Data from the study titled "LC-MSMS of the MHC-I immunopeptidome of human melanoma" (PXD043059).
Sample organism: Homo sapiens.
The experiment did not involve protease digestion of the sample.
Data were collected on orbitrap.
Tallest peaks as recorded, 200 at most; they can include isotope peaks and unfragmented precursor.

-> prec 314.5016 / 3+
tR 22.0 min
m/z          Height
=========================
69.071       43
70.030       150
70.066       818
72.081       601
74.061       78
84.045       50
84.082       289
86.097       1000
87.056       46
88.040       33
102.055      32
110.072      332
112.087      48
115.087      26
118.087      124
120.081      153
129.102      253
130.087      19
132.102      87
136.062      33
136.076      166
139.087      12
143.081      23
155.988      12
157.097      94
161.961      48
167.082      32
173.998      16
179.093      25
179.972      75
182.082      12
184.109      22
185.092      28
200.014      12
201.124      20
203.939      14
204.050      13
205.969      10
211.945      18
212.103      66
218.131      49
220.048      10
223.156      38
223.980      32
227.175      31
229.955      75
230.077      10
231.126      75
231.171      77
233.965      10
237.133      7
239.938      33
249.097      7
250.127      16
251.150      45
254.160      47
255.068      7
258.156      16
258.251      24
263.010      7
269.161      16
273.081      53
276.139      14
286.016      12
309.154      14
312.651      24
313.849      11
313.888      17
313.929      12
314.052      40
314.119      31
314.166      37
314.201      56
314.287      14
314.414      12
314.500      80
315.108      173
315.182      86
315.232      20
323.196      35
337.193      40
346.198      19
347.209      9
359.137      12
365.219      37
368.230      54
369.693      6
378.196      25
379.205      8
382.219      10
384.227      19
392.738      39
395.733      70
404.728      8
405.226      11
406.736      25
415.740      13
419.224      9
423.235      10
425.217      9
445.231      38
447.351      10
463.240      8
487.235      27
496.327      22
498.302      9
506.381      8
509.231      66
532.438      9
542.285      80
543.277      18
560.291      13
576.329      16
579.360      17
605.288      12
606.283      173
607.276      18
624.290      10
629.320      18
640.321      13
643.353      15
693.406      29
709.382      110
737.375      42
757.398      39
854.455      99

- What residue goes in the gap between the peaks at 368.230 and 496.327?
  The difference is 128.097, which corresponds to lysine (K), residue mass 128.095.

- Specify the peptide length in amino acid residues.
  A total of 8 residues.

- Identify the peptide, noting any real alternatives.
  SPNM[Oxidation]KHIV
Assignment confidence: confident, 99%
Not ruled out: none in contention

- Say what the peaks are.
  70.066 Imm-P, 72.081 Imm-V, 84.082 Imm-K-NH3, 86.097 Imm-L/I, 87.056 Imm-N, 110.072 Imm-H, 118.087 y1, 157.097 a2, 167.082 b2-H2O, 184.109 internal PN-CO, 185.092 b2, 212.103 internal PN, 223.156 internal HI-CO, 231.171 y2, 251.150 internal HI, 276.139 internal M[Oxidation]K, 314.500 precursor^3+, 347.209 y6-CH4SO^2+, 359.137 internal PNM[Oxidation], 368.230 y3, 379.205 y6^2+, 419.224 y7-NH3^2+, 487.235 internal PNM[Oxidation]K, 496.327 y4, 579.360 y5-CH4SO, 624.290 internal PNM[Oxidation]KH, 643.353 y5, 693.406 y6-CH4SO, 737.375 internal PNM[Oxidation]KHI, 757.398 y6, 854.455 y7